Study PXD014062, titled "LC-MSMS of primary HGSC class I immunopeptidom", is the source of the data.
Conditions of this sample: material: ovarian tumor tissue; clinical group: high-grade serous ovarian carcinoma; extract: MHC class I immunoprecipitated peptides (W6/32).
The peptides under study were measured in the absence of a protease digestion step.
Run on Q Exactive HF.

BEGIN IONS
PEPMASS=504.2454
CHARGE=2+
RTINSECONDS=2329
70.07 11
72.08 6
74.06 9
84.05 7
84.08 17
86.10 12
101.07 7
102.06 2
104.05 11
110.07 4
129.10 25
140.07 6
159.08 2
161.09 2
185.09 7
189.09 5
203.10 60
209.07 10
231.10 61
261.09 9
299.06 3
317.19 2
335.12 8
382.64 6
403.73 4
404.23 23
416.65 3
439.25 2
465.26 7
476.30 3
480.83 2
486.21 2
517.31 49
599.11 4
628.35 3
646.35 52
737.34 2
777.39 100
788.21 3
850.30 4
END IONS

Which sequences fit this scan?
{"TEMEISRAA": "99%"}

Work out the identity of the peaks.
a1 74.06, imm(E-H2O) 84.05, imm(L/I) 86.10, imm(E) 102.06, imm(M) 104.05, y2 161.09, a2 203.10, b2 231.10, int(EM) 261.09, y3 317.19, y4 404.23, y5 517.31, y6-H2O 628.35, y6 646.35, y7 777.39

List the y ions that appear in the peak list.
y2, y3, y4, y5, y6 and y7.

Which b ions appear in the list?
b2.

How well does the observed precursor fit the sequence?
The error is +0.9 ppm relative to the theoretical m/z of 504.2449.

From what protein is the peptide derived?
Huntingtin-interacting protein K (HYPK, Q9NX55), residues 92 to 100.